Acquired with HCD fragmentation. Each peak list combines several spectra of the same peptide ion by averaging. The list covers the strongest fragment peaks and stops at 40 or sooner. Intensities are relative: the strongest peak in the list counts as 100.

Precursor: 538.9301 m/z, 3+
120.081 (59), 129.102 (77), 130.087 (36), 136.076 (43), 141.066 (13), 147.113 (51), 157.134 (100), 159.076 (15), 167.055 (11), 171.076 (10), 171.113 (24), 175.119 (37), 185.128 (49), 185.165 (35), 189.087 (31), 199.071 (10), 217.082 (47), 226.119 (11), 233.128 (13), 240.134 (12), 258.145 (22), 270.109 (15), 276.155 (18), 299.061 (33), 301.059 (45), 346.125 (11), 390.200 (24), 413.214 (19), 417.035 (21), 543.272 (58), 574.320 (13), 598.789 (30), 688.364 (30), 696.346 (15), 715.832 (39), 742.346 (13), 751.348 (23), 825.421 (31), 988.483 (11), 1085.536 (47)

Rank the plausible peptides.
LASEEPYHNALNEK (0.99)

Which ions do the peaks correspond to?
y1-H2O = 129.10 | y1-NH3 = 130.09 | immonium Y = 136.08 | internal AS-H2O = 141.07 | y1 = 147.11 | a2 = 157.13 | internal AS = 159.08 | b2 = 185.13 | internal SE-CO = 189.09 | internal SE-H2O = 199.07 | internal SE = 217.08 | y2-H2O = 258.15 | y2 = 276.16 | internal SEE = 346.13 | y3 = 390.20 | y7++ = 413.21 | y9++ = 543.27 | y5 = 574.32 | y10-H2O++ = 598.79 | y6 = 688.36 | internal PYHNAL = 696.35 | y12++ = 715.83 | y13-H2O++ = 742.35 | y13++ = 751.35 | y7 = 825.42 | y8 = 988.48 | y9 = 1085.54

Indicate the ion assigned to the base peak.
The peak at m/z 157.134 is a2: the first 2 residues (LA), charge 1+, minus CO.

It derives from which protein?
Universal stress protein E (uspE, P0AAC0), residues 162 to 175.

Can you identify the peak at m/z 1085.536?
The ion at m/z 1085.536 is y9, corresponding to the last 9 residues (PYHNALNEK), charge 1+.